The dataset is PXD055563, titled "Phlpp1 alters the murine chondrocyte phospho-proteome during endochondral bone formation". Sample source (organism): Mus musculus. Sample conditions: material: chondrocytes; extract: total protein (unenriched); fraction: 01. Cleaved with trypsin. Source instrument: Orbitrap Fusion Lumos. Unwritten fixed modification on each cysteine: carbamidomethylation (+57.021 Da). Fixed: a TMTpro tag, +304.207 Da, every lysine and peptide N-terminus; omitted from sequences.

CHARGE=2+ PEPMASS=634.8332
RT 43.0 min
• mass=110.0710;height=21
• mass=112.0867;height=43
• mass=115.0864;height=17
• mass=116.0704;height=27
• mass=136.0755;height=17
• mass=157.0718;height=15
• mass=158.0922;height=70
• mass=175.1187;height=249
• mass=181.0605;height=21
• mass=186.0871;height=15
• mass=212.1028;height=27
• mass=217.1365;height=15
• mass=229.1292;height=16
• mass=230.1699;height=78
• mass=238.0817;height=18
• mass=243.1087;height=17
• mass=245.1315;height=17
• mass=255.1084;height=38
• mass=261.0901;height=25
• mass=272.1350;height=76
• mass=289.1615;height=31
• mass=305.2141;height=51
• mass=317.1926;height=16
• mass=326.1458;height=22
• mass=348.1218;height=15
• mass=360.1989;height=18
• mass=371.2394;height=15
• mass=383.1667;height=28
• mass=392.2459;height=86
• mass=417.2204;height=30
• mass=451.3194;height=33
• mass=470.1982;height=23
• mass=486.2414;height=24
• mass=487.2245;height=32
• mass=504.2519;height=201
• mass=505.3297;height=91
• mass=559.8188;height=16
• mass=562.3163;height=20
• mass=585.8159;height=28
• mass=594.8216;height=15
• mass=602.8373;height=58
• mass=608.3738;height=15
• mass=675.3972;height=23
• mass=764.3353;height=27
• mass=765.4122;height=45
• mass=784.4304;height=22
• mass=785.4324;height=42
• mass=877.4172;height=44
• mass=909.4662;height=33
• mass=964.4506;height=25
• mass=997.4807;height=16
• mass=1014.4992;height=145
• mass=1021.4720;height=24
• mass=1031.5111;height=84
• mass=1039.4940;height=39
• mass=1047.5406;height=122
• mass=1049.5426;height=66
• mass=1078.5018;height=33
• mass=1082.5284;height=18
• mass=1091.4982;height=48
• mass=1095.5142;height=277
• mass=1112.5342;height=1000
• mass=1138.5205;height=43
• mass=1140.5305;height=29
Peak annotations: 175.12 [y1 +R]; 289.16 [y2 +N]; 360.20 [y3 +A]; 417.22 [y4 +G]; 504.25 [y5 +S]; 764.34 [y7 +ME]; 877.42 [y8 +L]; 392.25 [b1 +S]; 505.33 [b2 +L]; 765.41 [b4 +ME]; 909.47 [b6 +SG]; 158.09 [y1-17]; 272.14 [y2-17]; 486.24 [y5-18]; 487.22 [y5-17]; 608.37 [a3]; 243.11 [internal GAN]; 348.12 [internal MES]; 112.09 [imm R-17]; 305.21 [intact tag]
Match: SLMESGANR 99%
Modified residues: only the fixed ones; Elemental formula: C45[13C]7H90N14[15N]2O18S; Precursor mass error: +0.3 ppm; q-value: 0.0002; Order taken from the database: M3-E4